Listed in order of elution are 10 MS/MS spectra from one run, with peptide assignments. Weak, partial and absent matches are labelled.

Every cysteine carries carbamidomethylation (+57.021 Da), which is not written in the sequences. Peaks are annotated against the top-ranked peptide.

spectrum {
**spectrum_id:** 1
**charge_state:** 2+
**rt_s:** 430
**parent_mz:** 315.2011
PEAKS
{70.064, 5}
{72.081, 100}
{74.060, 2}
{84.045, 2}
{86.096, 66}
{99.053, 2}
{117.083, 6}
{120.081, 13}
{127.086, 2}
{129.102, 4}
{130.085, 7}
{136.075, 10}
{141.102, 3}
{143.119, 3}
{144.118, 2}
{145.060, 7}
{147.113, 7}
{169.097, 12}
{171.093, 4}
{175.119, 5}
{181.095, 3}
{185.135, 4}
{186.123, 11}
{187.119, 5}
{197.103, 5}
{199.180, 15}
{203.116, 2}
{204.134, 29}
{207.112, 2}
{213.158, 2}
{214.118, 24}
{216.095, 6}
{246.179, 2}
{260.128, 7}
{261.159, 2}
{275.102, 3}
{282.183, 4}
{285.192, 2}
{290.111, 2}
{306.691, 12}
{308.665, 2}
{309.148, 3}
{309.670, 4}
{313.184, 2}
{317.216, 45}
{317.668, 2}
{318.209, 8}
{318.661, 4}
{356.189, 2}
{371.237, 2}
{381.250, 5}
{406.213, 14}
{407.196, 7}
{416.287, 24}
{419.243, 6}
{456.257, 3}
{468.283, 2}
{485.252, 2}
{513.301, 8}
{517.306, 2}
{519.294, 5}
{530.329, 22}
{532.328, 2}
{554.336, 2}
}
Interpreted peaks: none
Ranked matches: none found

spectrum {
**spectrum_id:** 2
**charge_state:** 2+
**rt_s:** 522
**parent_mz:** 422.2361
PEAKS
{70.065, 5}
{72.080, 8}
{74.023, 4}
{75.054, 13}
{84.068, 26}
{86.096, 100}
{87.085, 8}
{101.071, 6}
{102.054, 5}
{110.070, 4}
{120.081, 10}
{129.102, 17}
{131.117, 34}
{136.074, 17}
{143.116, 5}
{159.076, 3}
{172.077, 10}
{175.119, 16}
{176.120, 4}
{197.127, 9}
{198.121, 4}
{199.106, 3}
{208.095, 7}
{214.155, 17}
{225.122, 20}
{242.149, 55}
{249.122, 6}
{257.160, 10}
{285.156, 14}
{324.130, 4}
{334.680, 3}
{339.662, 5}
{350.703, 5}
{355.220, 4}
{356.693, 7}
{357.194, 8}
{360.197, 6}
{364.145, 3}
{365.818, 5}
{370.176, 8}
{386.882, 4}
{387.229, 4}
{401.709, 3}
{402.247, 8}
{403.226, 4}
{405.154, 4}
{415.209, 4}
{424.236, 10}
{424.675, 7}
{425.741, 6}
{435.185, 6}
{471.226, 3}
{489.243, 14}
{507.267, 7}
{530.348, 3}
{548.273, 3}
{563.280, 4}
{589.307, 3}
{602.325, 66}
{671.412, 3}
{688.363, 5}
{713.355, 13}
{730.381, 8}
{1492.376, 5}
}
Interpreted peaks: imm L/I at 86.096, imm Q at 101.071, imm E at 102.054, y1 at 175.119, y1 isotope at 176.120, a2 at 214.155, b2-NH3 at 225.122, b2 at 242.149, y6-H2O++ at 356.693, y3 at 360.197, y4-H2O at 471.226, y4 at 489.243, y5 at 602.325, y6-NH3 at 713.355, y6 at 730.381
Ranked matches:
1. LQLEANR: probable, 90%
Precursor error: -4.0 ppm

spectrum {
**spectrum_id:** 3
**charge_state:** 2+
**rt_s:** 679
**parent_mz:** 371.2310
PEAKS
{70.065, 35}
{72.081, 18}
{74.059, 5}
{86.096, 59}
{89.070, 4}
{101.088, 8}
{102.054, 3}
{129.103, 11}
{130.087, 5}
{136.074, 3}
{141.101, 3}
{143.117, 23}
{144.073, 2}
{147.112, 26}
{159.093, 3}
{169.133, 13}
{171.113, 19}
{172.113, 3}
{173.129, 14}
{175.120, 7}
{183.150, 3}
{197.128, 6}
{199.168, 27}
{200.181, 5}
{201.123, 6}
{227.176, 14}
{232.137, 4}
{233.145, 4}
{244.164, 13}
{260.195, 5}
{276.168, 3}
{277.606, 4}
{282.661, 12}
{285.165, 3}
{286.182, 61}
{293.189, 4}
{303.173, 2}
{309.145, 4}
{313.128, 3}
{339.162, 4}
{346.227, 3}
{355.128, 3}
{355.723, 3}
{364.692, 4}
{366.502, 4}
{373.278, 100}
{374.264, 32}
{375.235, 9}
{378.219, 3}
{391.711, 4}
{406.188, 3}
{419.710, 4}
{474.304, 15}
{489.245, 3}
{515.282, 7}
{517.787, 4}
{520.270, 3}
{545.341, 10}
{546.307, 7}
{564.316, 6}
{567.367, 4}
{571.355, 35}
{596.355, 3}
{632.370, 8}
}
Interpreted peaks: imm P at 70.065, imm V at 72.081, imm L/I at 86.096, a2 at 143.117, b2 at 171.113, y1 at 175.120, y5++ at 286.182, y3 at 375.235, y4 at 474.304, y5 at 571.355
Ranked matches:
1. VAPVSLR: possible, 40%

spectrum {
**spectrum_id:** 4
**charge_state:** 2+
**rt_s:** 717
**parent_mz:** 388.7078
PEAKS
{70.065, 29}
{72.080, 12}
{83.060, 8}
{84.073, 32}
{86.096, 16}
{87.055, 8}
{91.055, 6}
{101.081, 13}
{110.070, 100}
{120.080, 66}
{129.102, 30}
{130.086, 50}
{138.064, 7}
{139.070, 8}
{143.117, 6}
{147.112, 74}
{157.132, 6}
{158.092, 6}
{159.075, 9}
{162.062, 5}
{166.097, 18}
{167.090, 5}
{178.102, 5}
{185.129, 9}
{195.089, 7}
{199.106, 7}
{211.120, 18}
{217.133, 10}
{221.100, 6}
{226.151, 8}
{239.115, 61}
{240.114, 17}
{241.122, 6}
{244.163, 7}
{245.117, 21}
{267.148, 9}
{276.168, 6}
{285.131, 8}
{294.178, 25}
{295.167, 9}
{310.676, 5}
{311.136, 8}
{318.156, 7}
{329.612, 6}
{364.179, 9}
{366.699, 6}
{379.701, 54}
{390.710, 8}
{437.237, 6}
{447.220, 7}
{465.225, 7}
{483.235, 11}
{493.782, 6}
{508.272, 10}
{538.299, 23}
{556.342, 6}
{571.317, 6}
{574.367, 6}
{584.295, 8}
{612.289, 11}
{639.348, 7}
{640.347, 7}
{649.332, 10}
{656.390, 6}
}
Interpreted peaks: none
Ranked matches: none found

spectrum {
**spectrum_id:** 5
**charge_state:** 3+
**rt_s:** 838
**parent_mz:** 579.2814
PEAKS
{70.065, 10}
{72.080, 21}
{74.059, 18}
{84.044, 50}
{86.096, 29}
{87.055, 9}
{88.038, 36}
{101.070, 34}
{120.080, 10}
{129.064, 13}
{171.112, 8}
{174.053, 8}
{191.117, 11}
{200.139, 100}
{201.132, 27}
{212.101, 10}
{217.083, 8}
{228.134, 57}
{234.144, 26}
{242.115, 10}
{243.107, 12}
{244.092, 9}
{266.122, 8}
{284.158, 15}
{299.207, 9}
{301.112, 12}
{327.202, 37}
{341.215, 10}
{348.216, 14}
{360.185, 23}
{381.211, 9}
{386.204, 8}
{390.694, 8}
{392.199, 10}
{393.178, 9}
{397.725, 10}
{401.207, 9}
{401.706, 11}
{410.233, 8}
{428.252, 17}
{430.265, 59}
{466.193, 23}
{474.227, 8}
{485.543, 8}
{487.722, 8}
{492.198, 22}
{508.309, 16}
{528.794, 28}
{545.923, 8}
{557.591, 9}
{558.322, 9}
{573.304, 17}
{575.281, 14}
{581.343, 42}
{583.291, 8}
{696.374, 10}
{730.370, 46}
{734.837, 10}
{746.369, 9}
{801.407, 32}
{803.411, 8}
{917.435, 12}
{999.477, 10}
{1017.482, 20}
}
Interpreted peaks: none
Ranked matches: no peptide assigned

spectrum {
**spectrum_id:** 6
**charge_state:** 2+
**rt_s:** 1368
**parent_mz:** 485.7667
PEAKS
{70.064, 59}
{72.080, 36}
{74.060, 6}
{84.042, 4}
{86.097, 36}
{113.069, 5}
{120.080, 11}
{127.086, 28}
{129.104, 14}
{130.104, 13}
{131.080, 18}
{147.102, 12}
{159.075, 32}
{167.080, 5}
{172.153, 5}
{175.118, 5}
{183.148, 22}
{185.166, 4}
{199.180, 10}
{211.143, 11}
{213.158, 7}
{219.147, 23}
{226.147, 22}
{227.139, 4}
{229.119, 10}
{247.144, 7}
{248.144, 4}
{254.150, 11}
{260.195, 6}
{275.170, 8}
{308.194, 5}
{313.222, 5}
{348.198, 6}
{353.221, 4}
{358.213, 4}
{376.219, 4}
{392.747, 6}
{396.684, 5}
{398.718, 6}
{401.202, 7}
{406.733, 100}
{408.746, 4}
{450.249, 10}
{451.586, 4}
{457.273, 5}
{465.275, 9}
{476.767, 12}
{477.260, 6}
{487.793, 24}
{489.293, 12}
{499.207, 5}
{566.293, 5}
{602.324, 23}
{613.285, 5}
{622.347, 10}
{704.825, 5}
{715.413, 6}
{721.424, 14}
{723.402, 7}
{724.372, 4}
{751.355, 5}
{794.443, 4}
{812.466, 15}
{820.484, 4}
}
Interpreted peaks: imm P at 70.064, imm L/I at 86.097, a2 at 131.080, b2 at 159.075, y1 at 175.118, PL-CO internal at 183.148, PL internal at 211.143, LD internal at 229.119, y6++ at 358.213, y7++ at 406.733, y8++ at 450.249, precursor-H2O++ at 476.767, precursor-NH3++ at 477.260, y5 at 602.324, y6 at 715.413, y7-H2O at 794.443, y7 at 812.466
Ranked matches:
1. ASPLDALQR: possible, 60%

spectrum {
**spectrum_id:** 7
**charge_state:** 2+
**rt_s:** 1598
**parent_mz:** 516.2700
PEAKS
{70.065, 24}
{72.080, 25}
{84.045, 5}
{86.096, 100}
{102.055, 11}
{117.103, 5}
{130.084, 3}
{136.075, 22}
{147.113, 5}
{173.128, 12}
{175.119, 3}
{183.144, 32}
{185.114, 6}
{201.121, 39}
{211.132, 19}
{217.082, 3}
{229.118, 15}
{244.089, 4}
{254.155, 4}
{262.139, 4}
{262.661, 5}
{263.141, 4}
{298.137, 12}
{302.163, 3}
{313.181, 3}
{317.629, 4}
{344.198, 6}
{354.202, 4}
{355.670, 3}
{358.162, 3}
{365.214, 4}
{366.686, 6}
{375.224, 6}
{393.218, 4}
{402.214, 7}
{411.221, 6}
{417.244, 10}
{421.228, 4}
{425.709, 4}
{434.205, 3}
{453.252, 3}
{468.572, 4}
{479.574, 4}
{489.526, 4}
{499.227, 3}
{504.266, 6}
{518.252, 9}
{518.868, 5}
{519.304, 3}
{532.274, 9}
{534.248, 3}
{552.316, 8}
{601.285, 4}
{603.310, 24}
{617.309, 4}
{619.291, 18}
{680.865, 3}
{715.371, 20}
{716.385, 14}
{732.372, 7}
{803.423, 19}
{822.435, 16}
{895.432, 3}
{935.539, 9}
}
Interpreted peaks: imm V at 72.080, imm E-H2O at 84.045, imm L/I at 86.096, a1 at 102.055, y1 at 175.119, a2 at 201.121, b2 at 229.118, b3-H2O at 298.137, y5++ at 302.163, DLE internal at 358.162, y7-H2O++ at 393.218, y7++ at 402.214, b4-H2O at 411.221, y3 at 417.244, y4 at 532.274, y5 at 603.310, y6 at 716.385, y7 at 803.423
Ranked matches:
1. EVSLADLER: probable, 90%
Precursor error: -3.9 ppm
Protein: Cell division protein FtsA (ftsA, A0A7L9GLS0)
Taxon: Pseudomonas taiwanensis

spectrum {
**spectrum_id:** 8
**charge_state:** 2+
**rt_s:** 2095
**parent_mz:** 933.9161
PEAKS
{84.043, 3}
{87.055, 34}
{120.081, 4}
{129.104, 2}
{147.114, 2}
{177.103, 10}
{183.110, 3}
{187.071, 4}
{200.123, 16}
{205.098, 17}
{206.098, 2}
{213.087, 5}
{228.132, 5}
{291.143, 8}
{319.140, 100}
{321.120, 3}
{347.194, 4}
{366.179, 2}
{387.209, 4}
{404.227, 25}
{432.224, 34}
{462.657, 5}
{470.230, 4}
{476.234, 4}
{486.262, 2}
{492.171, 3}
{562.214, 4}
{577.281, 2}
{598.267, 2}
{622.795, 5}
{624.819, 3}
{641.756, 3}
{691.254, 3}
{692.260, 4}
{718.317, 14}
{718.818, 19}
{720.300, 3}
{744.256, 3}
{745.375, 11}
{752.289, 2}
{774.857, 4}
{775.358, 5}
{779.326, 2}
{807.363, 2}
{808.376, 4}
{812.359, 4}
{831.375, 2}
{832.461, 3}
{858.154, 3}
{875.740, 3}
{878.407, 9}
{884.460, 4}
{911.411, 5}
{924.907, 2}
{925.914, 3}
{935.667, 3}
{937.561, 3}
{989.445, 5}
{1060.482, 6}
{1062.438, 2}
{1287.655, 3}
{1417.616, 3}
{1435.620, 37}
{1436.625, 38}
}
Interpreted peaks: imm N at 87.055, imm F at 120.081, y1-H2O at 129.104, y1 at 147.114, a2 at 177.103, AD internal at 187.071, b2 at 205.098, PD internal at 213.087, a3 at 291.143, b3 at 319.140, y3 at 347.194, b4 at 432.224, y4 at 476.234, PDYAD internal at 562.214, y5 at 577.281, PDYADE internal at 691.254, y13++ at 718.317, y13++ isotope at 718.818, y7 at 745.375, y14++ at 774.857, y14++ isotope at 775.358, b7 at 807.363, b8 at 878.407, precursor-H2O++ at 924.907, y9 at 989.445, y10 at 1060.482, y13-H2O at 1417.616, y13 at 1435.620, y13 isotope at 1436.625
Ranked matches:
1. GFNIPDYADEPATEAEK: probable, 95%
Precursor error: -7.7 ppm
Protein: Isocitrate dehydrogenase [NADP] (HU747_01525, A0ABR6V1U4)
Taxon: Pseudomonas taiwanensis

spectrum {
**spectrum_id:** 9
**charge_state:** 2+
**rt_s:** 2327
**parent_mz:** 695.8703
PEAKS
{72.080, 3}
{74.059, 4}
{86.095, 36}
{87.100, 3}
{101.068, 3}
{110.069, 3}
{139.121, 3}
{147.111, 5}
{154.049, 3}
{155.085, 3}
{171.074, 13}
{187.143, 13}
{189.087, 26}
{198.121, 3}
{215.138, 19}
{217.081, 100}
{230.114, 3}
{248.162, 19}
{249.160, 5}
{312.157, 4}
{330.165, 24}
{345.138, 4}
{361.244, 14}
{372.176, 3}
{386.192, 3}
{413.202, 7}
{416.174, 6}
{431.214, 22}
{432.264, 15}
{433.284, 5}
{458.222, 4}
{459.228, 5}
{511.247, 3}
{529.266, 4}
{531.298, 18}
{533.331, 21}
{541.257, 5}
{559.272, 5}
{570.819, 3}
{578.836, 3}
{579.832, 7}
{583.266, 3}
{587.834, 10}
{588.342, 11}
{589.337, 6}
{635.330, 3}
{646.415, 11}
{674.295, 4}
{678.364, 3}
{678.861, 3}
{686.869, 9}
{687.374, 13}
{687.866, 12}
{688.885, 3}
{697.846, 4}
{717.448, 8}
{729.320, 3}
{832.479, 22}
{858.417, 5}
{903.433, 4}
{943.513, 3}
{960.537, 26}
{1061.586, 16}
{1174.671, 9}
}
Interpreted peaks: none
Ranked matches: no peptide assigned

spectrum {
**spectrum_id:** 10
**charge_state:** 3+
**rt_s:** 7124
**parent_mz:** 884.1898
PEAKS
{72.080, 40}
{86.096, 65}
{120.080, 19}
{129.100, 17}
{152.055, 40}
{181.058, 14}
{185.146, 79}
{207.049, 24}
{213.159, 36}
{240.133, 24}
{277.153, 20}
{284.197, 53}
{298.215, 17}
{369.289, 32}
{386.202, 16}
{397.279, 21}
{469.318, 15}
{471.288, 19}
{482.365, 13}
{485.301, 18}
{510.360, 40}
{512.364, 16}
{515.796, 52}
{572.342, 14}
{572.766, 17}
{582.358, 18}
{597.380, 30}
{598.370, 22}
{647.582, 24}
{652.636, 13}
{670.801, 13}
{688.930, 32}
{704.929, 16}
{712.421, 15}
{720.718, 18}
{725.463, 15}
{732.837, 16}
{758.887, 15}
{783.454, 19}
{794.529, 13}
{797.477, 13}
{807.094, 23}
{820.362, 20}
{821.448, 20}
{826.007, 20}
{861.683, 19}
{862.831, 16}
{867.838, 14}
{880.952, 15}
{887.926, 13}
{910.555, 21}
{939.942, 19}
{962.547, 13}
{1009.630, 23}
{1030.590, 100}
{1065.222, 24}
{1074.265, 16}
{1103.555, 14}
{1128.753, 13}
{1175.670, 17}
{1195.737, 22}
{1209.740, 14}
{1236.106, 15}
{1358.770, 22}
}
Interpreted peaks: none
Ranked matches: none found

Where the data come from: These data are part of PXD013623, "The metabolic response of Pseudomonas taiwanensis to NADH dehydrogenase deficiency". Origin (species): Pseudomonas taiwanensis. Sample conditions: strain: VLB120; material: cells. Digest: trypsin. The mass spectrometer used for acquisition was 6550 iFunnel Q-TOF LC/MS.